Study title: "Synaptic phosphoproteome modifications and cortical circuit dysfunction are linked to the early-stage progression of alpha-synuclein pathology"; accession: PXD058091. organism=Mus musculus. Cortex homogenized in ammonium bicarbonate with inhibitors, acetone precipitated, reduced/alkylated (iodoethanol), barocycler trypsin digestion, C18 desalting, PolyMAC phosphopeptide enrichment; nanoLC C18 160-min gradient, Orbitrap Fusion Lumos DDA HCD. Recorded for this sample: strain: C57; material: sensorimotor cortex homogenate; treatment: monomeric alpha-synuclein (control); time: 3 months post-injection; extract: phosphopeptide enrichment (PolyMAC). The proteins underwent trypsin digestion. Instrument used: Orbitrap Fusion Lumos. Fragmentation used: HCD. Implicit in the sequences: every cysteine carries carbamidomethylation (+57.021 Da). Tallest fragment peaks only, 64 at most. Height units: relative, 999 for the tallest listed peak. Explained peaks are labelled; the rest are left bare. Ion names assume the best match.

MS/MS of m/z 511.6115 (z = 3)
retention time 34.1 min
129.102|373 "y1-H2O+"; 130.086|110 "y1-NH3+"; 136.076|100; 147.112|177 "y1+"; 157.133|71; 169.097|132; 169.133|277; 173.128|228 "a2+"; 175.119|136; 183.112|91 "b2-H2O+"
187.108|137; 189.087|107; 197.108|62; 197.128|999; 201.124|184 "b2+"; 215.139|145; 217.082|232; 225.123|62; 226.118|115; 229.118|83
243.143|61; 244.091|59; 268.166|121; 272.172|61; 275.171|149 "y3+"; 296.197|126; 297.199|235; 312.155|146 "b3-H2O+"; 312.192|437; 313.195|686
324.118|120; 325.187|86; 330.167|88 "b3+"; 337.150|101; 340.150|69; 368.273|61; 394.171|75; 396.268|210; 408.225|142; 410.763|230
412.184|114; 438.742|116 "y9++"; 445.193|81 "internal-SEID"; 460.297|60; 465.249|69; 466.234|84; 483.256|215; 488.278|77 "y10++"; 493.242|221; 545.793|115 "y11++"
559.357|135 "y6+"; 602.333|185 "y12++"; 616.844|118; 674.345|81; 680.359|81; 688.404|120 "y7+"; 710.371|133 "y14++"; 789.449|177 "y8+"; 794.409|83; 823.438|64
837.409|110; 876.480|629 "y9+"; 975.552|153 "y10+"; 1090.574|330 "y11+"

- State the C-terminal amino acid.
  Lysine, symbol K.

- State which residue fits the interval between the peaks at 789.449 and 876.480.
  Delta = 87.031; match: serine (S) (residue mass 87.032).

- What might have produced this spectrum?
  1) LSEIDVSTEGVKGAK - firm

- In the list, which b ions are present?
  b2 and b3.

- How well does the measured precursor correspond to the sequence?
  m/z calculated: 511.6104. Resulting error: +2.2 ppm.

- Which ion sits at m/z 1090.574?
  The m/z 1090.574 peak is y11+, meaning the last 11 residues (DVSTEGVKGAK), charge 1+.

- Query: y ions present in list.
  y1, y3, y6, y7, y8, y9, y10, y11, y12 and y14.